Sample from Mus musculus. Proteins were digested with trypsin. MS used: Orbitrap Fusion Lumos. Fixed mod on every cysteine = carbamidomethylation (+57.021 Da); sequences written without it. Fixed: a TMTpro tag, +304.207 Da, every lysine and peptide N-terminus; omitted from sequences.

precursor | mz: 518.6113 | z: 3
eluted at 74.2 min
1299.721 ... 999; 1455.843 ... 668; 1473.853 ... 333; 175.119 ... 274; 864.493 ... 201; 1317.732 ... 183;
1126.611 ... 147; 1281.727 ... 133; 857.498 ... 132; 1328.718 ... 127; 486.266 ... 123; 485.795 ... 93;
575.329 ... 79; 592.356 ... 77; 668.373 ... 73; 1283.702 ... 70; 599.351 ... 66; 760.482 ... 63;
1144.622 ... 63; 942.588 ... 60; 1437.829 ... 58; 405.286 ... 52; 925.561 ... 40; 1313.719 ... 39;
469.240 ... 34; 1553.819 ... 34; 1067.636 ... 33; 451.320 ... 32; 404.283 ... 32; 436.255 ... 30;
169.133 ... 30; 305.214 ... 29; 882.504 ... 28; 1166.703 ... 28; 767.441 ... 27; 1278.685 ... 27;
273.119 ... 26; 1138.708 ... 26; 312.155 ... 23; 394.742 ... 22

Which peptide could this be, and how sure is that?
MRPVS(ph)LPVDR (0.99)

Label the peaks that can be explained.
175.12 [y1] | 864.49 [y8-98] | 1281.73 [b9-98] | 857.50 [b5-98] | 486.27 [y4] | 485.80 [b6-98(2+)] | 575.33 [b2-17] | 592.36 [b2] | 668.37 [y6-98] | 599.35 [y5] | 469.24 [y4-17] | 1553.82 [prec] | 1067.64 [b7-98] | 436.26 [b1] | 305.21 [tag ion] | 1166.70 [b8-98] | 767.44 [y7-98] | 273.12 [y2-17] | 312.16 [PVD internal] | 394.74 [b4(2+)]

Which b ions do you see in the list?
b1, b2 and b4.